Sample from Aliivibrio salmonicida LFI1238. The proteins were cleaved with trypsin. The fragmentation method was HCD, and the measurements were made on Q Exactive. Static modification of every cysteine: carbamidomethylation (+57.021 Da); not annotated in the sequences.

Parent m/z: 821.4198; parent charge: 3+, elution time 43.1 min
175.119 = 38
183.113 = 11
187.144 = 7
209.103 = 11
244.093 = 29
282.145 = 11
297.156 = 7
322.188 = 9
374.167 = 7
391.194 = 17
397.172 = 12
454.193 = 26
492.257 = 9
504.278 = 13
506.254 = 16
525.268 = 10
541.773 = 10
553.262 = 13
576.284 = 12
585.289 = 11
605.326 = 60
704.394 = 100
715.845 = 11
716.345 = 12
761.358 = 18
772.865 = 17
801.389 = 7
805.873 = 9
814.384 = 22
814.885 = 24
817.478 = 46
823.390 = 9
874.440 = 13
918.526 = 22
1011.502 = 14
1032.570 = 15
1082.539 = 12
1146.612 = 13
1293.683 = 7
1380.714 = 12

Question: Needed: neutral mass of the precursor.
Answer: A neutral mass of 2461.238 Da follows from (m/z − 1.00728) × 3.

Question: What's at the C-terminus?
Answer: Arginine (R)

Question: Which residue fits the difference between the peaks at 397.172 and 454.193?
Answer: They sit 57.021 apart, and that matches glycine (G) (residue mass 57.021).

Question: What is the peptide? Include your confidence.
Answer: (pyro)-QVADGVAHIHASFNNTIVTITDR, secure

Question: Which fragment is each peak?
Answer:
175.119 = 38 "y1"
183.113 = 11 "a2"
187.144 = 7 "unassigned"
209.103 = 11 "int AH"
244.093 = 29 "int ADG"
282.145 = 11 "b3"
297.156 = 7 "unassigned"
322.188 = 9 "int AHI"
374.167 = 7 "y3-NH3"
391.194 = 17 "y3"
397.172 = 12 "b4"
454.193 = 26 "b5"
492.257 = 9 "unassigned"
504.278 = 13 "y4"
506.254 = 16 "b10++"
525.268 = 10 "a6"
541.773 = 10 "b11++"
553.262 = 13 "b6"
576.284 = 12 "b12-H2O++"
585.289 = 11 "b12++"
605.326 = 60 "y5"
704.394 = 100 "y6"
715.845 = 11 "b14++"
716.345 = 12 "b14++ isotope"
761.358 = 18 "b8"
772.865 = 17 "b15++"
801.389 = 7 "unassigned"
805.873 = 9 "unassigned"
814.384 = 22 "b16-H2O++"
814.885 = 24 "b16-NH3++"
817.478 = 46 "y7"
823.390 = 9 "b16++"
874.440 = 13 "b9"
918.526 = 22 "y8"
1011.502 = 14 "b10"
1032.570 = 15 "y9"
1082.539 = 12 "b11"
1146.612 = 13 "y10"
1293.683 = 7 "y11"
1380.714 = 12 "y12"

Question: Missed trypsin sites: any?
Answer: No.